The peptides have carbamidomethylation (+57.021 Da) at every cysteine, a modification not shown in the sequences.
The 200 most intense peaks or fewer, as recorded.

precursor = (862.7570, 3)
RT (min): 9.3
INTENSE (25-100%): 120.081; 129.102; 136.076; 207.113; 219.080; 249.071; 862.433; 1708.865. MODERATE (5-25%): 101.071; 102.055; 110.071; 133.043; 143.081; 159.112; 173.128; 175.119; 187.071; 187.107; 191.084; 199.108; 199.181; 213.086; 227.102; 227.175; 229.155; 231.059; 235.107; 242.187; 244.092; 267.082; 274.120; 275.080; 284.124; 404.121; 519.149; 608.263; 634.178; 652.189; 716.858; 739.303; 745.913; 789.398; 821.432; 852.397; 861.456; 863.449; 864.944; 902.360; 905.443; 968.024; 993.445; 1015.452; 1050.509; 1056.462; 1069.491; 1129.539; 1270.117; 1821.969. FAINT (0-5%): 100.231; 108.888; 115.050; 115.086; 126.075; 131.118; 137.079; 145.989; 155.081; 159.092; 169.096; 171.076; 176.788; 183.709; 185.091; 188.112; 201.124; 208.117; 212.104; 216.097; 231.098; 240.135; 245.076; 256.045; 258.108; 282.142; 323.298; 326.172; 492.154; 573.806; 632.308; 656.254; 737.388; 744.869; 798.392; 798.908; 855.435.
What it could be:
1. SMIKGDTSGDYKKALLLLCGGEDD, probability 90%
Modified residues: only the fixed ones; Formula: C109H180N28O40S2; Theoretical neutral mass: 2585.2353 Da; Explained intensity: 29%; Cleavages seen: 9 of 23; Protein: Annexin A5 (Anxa5, P48036); Location: 296-319; Taxon: Mus musculus
Peak assignments: 249.071 -> y2; 492.154 -> y5; 652.189 -> y6; 855.435 -> y15(2+); 219.080 -> b2; 632.308 -> b6; 798.392 -> b15(2+); 1708.865 -> b16; 1821.969 -> b17; 968.024 -> b18(2+); 231.059 -> y2-H2O; 634.178 -> y6-H2O; 789.398 -> b15-H2O(2+); 191.084 -> a2; 244.092 -> int GGE; 275.080 -> int CGG; 404.121 -> int CGGE; 102.055 -> immonium E; 133.043 -> immonium C(cam); 136.076 -> immonium Y; 137.079 -> immonium Y iso1

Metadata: Sample: Mus musculus. Recorded for this sample: extract: 80% acetonitrile supernatant, HLB solid phase extraction, reduced and alkylated peptides. Protease digestion: not performed. Mass spectrometer: Q Exactive.